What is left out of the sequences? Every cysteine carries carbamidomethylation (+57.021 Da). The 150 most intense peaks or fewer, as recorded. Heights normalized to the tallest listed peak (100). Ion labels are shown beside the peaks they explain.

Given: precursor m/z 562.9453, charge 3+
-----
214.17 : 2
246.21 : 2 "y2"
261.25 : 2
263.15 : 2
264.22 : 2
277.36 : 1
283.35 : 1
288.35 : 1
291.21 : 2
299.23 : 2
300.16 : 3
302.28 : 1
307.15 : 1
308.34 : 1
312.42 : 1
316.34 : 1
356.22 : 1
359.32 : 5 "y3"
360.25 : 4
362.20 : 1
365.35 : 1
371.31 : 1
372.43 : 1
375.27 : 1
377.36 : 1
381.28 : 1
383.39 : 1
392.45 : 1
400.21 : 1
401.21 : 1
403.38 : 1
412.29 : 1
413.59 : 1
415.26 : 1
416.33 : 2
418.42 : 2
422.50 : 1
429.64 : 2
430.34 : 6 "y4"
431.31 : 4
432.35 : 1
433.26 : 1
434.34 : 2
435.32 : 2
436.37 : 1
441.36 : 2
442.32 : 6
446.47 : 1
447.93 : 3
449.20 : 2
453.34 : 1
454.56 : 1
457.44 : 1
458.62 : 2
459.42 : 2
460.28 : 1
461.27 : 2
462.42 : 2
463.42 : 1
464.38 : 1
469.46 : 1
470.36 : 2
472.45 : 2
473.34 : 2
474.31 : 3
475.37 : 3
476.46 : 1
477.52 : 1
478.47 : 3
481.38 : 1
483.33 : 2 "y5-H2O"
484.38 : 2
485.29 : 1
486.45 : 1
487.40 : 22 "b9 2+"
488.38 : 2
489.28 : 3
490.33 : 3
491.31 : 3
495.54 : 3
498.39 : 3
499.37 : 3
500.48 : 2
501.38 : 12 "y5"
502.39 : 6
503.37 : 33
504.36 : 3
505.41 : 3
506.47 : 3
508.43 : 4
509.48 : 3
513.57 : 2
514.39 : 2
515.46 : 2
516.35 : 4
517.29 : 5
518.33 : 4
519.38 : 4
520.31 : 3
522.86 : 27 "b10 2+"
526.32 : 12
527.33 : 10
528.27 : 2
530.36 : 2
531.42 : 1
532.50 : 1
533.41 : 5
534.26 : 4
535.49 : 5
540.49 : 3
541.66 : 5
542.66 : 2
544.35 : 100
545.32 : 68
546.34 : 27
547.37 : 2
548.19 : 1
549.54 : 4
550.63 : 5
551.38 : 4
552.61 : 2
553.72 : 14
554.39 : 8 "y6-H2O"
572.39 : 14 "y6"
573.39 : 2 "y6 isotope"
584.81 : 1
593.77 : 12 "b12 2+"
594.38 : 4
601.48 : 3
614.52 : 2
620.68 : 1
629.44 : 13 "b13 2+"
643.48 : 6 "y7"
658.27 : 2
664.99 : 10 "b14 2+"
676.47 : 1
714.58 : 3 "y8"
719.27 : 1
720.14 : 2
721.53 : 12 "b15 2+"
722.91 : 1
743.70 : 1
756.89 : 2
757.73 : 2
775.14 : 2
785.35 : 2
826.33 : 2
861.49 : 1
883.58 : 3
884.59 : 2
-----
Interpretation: QGPTNEAQM[Oxidation]AAAAALAR
Reliability: good, 90%
Runners-up: none close
Molecular formula: C68H115N23O25S
Calculated monoisotopic mass: 1685.8155 Da
Precursor error: -0.9 ppm
Protein: UBX domain-containing protein 6 (UBXN6, Q9BZV1)
Location: 46-62
Taxon: Homo sapiens
Precursor neutral mass: 1685.814 Da
Order taken from the database: Q1-M9, A16-R17

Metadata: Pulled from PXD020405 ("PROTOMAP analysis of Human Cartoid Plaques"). The material is from Homo sapiens. Experimental condition: material: carotid atherosclerotic plaque tissue; clinical group: carotid atherosclerosis; method: SDS-PAGE in-gel tryptic digest, label-free LC-MS/MS; fraction: gel band 10. Digestion of the proteins employed trypsin. For these spectra the fragmentation method was CID. Low-resolution MS/MS; allow 0.5 m/z on fragment masses.